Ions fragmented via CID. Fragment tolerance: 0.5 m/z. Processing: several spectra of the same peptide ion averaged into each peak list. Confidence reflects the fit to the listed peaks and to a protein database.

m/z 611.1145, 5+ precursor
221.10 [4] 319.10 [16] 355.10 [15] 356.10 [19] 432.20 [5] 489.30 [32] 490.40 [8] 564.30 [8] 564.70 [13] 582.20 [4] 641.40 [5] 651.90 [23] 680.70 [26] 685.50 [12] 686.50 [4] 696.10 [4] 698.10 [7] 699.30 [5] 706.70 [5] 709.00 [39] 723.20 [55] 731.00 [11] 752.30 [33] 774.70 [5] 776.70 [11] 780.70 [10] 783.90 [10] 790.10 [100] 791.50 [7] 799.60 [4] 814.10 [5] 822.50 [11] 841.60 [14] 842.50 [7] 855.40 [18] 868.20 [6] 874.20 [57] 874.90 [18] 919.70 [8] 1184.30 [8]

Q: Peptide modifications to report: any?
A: No.

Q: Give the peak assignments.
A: 221.10: b2; 319.10: y3; 489.30: y5; 490.40: y5 M+1; 685.50: y7; 686.50: y7 M+1; 696.10: y13++; 709.00: b20+++; 731.00: y22+++; 752.30: b21+++; 776.70: y23+++; 790.10: b22+++; 822.50: b16-H2O++ or b23+++; 841.60: y16++; 855.40: b24+++; 874.20: b25+++; 1184.30: b22++

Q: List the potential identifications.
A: YGLDYLHGTGHGVGSFLNVHELPVGIGSR [confident, 99%]

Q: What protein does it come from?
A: Uncharacterized peptidase C22G7.01c (SPAC22G7.01c, Q09795), residues 461 to 489.

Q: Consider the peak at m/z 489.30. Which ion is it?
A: The signal at m/z 489.30 is annotated y5: the last 5 residues (GIGSR), charge 1+.